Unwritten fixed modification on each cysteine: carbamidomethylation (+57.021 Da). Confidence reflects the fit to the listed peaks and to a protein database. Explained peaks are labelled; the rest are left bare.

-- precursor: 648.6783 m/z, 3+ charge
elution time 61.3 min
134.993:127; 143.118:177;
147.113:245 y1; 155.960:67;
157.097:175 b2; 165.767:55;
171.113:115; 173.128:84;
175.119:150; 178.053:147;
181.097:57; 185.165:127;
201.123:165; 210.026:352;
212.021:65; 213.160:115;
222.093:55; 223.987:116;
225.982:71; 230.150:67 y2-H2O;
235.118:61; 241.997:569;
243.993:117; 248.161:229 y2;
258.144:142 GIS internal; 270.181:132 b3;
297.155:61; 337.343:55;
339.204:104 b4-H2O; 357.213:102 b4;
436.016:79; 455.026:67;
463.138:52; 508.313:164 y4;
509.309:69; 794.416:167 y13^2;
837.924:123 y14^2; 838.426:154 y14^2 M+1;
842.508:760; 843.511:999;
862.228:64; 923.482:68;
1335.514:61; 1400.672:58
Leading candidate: VGISPTHEKTRDDFLTK
Certainty: 90%
Modified residues: none
Bond coverage: 6 of 16
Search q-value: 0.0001
Protein match: Uncharacterized protein (LtaPh_3510000, A0A640KYG1)
Protein positions: 122-138

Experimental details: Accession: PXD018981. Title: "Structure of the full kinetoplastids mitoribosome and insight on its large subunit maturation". Organisms in this study: Leishmania tarentolae and Trypanosoma cruzi cruzi. The proteins had been digested by trypsin. MS instrument: Q Exactive | fragmentation: HCD.